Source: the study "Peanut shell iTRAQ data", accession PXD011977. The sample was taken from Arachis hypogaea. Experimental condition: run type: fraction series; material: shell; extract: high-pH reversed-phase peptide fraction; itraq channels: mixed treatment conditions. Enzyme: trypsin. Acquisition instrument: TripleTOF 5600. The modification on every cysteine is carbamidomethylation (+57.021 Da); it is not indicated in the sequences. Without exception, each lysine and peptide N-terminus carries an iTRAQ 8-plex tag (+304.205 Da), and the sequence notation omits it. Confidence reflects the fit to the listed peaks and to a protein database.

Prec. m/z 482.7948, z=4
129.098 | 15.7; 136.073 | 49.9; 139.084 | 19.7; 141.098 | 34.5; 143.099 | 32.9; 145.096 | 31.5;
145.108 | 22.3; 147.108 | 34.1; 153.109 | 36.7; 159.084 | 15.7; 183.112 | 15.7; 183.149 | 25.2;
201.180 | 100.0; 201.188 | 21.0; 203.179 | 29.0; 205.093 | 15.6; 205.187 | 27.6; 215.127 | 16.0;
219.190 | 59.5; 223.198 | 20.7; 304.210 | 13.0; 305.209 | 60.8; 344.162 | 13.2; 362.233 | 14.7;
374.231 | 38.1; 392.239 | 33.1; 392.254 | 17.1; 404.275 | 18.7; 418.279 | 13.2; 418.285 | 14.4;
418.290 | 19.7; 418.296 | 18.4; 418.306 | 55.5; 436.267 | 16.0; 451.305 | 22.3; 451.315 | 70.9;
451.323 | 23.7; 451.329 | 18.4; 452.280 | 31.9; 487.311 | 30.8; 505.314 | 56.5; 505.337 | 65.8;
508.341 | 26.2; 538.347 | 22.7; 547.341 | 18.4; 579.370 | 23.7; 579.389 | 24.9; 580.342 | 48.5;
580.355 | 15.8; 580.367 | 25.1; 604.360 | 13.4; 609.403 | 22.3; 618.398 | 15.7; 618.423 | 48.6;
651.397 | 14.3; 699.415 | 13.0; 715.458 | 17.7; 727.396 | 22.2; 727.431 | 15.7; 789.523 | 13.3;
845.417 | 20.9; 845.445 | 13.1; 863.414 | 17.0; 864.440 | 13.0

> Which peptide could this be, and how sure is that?
SIIVTAYSPLGAK (95%)

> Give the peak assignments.
451.315 is y1, 505.337 is b2, 618.423 is b3, 392.239 is b1, 487.311 is b2-H2O, 579.370 is y3, 789.523 is y5

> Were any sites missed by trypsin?
No missed cleavages.

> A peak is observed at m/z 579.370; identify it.
For m/z 579.370, the assignment is y3: the last 3 residues (GAK), charge 1+.

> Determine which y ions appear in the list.
y1, y3 and y5.

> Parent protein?
NADP-dependent oxidoreductase domain-containing protein (Ahy_B07g088907, A0A444YFV7), residues 211 to 223.